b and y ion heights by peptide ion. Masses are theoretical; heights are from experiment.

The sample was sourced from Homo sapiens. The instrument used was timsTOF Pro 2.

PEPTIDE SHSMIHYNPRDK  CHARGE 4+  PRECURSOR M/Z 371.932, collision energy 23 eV
* m/z: 225.0982 Int.: 54 b2
* m/z: 258.1505 Int.: 100 y4^2
* m/z: 312.1302 Int.: 43 b3
* m/z: 396.7036 Int.: 77 y6^2
* m/z: 443.1707 Int.: 57 b4
* m/z: 465.2330 Int.: 89 y7^2
* m/z: 515.2936 Int.: 70 y4
* m/z: 521.7751 Int.: 88 y8^2
* m/z: 629.3365 Int.: 65 y5
* m/z: 693.3137 Int.: 75 b6
* m/z: 792.3999 Int.: 64 y6

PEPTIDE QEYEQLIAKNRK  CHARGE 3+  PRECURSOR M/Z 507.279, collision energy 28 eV
* m/z: 303.2139 Int.: 26 y2
* m/z: 417.2568 Int.: 30 y3
* m/z: 421.7822 Int.: 46 y7^2
* m/z: 485.8115 Int.: 59 y8^2
* m/z: 545.3518 Int.: 21 y4
* m/z: 550.3328 Int.: 40 y9^2
* m/z: 616.3889 Int.: 29 y5
* m/z: 631.8644 Int.: 100 y10^2
* m/z: 696.3857 Int.: 30 y11^2
* m/z: 729.4730 Int.: 38 y6
* m/z: 791.3570 Int.: 34 b6
* m/z: 842.5571 Int.: 30 y7
* m/z: 1099.6582 Int.: 29 y9

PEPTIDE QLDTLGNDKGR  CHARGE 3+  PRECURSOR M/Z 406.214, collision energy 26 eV
* m/z: 323.6670 Int.: 17 y6^2
* m/z: 357.1768 Int.: 9 b3
* m/z: 360.2354 Int.: 33 y3
* m/z: 380.2090 Int.: 52 y7^2
* m/z: 430.7329 Int.: 100 y8^2
* m/z: 475.2623 Int.: 24 y4
* m/z: 488.2463 Int.: 43 y9^2
* m/z: 571.3086 Int.: 4 b5
* m/z: 589.3052 Int.: 14 y5
* m/z: 628.3301 Int.: 23 b6
* m/z: 646.3267 Int.: 41 y6
* m/z: 742.3730 Int.: 29 b7
* m/z: 759.4108 Int.: 20 y7
* m/z: 860.4584 Int.: 8 y8
* m/z: 975.4854 Int.: 18 y9

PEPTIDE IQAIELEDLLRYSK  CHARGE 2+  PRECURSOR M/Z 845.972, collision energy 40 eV
* m/z: 242.1499 Int.: 91 b2
* m/z: 313.1870 Int.: 50 b3
* m/z: 426.2711 Int.: 100 b4
* m/z: 553.3093 Int.: 92 y4
* m/z: 555.3137 Int.: 74 b5
* m/z: 666.3933 Int.: 61 y5
* m/z: 668.3978 Int.: 25 b6
* m/z: 779.4774 Int.: 38 y6
* m/z: 797.4404 Int.: 48 b7
* m/z: 894.5043 Int.: 38 y7
* m/z: 912.4673 Int.: 39 b8
* m/z: 1023.5469 Int.: 38 y8
* m/z: 1025.5514 Int.: 21 b9
* m/z: 1136.6310 Int.: 9 y9
* m/z: 1138.6354 Int.: 27 b10
* m/z: 1265.6736 Int.: 44 y10
* m/z: 1294.7366 Int.: 42 b11
* m/z: 1378.7577 Int.: 20 y11
* m/z: 1449.7948 Int.: 9 y12

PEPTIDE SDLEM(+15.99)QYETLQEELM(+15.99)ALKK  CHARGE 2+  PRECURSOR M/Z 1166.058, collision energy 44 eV
* m/z: 388.2918 Int.: 100 y3
* m/z: 445.1929 Int.: 86 b4
* m/z: 459.3289 Int.: 65 y4
* m/z: 592.2283 Int.: 75 b5
* m/z: 719.4484 Int.: 54 y6
* m/z: 720.2869 Int.: 29 b6
* m/z: 848.4910 Int.: 81 y7
* m/z: 1012.3928 Int.: 29 b8
* m/z: 1226.5245 Int.: 39 b10
* m/z: 1483.6257 Int.: 75 b12